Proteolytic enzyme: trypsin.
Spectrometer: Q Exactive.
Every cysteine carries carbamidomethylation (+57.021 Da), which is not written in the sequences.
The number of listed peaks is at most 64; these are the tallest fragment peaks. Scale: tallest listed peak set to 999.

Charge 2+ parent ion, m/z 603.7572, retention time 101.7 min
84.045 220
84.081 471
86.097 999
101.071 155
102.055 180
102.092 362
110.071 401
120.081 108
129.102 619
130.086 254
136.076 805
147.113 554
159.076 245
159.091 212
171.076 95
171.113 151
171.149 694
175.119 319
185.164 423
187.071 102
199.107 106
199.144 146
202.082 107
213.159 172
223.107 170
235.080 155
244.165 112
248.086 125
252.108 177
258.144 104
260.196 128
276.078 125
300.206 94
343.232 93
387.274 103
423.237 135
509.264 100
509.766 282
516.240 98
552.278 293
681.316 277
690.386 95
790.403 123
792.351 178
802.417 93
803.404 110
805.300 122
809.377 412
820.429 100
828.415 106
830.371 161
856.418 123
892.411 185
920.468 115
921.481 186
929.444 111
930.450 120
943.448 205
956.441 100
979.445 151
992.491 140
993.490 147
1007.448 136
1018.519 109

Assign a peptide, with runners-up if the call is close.
1. YSM(ox)QEEFTR 0.99

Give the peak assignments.
  175.119 y1
  423.237 y3
  552.278 y4
  681.316 y5
  809.377 y6
  792.351 y6-17
  892.411 y7-64
  979.445 y8-64
  223.107 a2
  84.045 Imm-E-18
  101.071 Imm-Q
  102.055 Imm-E
  120.081 Imm-F
  136.076 Imm-Y

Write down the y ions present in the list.
y1, y3, y4, y5 and y6.

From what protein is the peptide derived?
Protein disulfide-isomerase (pdia7, Q6NXB9), residues 327 to 335.

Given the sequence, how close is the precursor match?
The calculated value is m/z 603.7584, and the resulting error is -2.0 ppm.

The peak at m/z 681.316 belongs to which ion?
That peak, m/z 681.316, is y5: the last 5 residues (EEFTR), charge 1+.